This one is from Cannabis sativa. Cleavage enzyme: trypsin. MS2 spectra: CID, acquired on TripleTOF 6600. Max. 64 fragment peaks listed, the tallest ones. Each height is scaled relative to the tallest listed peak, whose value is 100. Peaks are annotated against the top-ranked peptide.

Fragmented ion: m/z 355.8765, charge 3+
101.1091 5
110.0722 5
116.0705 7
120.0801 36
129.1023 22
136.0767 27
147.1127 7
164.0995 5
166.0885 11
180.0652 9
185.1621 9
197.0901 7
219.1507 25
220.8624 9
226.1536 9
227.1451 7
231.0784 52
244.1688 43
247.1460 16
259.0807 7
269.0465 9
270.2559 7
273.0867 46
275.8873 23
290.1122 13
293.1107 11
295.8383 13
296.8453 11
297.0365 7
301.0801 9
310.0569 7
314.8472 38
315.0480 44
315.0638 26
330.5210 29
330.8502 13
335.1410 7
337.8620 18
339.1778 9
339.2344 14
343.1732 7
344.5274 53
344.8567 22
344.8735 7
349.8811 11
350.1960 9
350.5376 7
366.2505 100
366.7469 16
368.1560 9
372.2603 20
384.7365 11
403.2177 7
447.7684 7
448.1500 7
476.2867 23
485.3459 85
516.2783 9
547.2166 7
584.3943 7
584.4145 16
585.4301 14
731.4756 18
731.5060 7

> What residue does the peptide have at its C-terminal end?
It is lysine (K).

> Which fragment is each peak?
147.11: y1+, 244.17: y2+, 372.26: y3+, 485.35: y4+, 584.41: y5+, 731.48: y6+, 366.25: y6++, 447.77: y7++, 476.29: y8++, 335.14: b3+, 129.10: y1-H2O+, 226.15: y2-H2O+, 403.22: b7-NH3++, 350.20: p-NH3+++, 120.08: immonium F, 136.08: immonium Y

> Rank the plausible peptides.
NGYFVIKPK
Probability correct: 99%

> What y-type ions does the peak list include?
y1, y2, y3, y4, y5, y6, y7 and y8.

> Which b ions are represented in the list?
b3.

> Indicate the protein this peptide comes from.
Uncharacterized protein (G4B88_002818, A0A7J6ECV9), residues 239 to 247 (other genes whose proteins hold it: 2).